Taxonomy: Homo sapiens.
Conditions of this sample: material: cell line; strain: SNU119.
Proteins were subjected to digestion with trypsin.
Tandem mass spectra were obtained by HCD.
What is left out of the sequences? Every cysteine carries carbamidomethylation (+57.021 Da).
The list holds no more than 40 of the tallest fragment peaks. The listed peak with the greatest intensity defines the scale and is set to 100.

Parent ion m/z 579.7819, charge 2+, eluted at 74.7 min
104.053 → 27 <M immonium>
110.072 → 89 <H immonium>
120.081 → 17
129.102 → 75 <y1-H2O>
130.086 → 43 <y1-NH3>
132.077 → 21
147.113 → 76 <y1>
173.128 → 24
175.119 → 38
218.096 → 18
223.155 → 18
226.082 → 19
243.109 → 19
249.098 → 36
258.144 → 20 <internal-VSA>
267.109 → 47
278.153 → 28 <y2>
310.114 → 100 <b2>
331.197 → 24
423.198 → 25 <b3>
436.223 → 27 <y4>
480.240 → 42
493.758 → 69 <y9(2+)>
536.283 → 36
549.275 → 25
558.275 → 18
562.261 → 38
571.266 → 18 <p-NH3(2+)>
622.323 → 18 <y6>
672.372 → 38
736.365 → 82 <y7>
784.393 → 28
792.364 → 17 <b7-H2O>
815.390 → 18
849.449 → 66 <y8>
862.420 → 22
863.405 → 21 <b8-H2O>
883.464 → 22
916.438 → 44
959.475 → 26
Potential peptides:
1. (carb)-EHINSVSAMK, probability 0.99
Chemical formula: C47H79N15O17S
Neutral mass: 1157.549 Da